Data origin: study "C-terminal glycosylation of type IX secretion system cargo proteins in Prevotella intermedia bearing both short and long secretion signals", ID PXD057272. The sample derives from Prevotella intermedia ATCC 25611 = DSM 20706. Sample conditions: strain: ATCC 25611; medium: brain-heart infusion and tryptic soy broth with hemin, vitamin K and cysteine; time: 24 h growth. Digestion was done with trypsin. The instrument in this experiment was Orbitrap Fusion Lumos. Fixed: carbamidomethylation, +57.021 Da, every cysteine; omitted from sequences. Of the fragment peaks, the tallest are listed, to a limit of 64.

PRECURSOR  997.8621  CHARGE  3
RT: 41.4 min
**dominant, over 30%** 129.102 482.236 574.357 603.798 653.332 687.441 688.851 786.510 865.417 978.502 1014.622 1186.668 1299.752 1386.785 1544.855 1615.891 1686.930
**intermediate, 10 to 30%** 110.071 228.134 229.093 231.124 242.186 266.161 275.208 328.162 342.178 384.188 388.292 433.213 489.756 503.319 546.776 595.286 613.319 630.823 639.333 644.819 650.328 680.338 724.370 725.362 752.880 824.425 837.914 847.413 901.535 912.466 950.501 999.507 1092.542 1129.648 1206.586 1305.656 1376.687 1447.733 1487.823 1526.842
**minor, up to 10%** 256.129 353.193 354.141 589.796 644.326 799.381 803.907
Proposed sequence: KHSEPASQINNVAAGTSLGDLDVLADLKK (0.99)
Precursor error: -0.9 ppm
Bonds covered: 24 of 28
Precursor neutral mass: 2990.564 Da
Peak identities: 110.071 immonium H | 129.102 y(1)-H2O | 228.134 int IN | 229.093 int NN | 242.186 int LK | 256.129 int PAS | 266.161 b(2) | 275.208 y(2) | 328.162 int NNV | 342.178 int INN | 353.193 b(3) | 354.141 int HSE | 384.188 int PASQ | 388.292 y(3) | 433.213 b(8)^2 | 482.236 b(4) | 489.756 b(9)^2 | 503.319 y(4) | 546.776 b(10)^2 | 574.357 y(5) | 595.286 b(11)-NH3^2 | 603.798 b(11)^2 | 644.326 b(12)-H2O^2 | 644.819 b(12)-NH3^2 | 650.328 b(6) | 653.332 b(12)^2 | 680.338 b(13)-NH3^2 | 687.441 y(6) | 688.851 b(13)^2 | 724.370 b(14)^2 | 752.880 b(15)^2 | 786.510 y(7) | 837.914 b(17)-H2O^2 | 847.413 b(8)-H2O | 865.417 b(8) | 901.535 y(8) | 950.501 a(9) | 978.502 b(9) | 1014.622 y(9) | 1092.542 b(10) | 1129.648 y(10) | 1186.668 y(11) | 1206.586 b(11) | 1299.752 y(12) | 1305.656 b(12) | 1376.687 b(13) | 1386.785 y(13) | 1447.733 b(14) | 1487.823 y(14) | 1526.842 y(15)-H2O | 1544.855 y(15) | 1615.891 y(16) | 1686.930 y(17)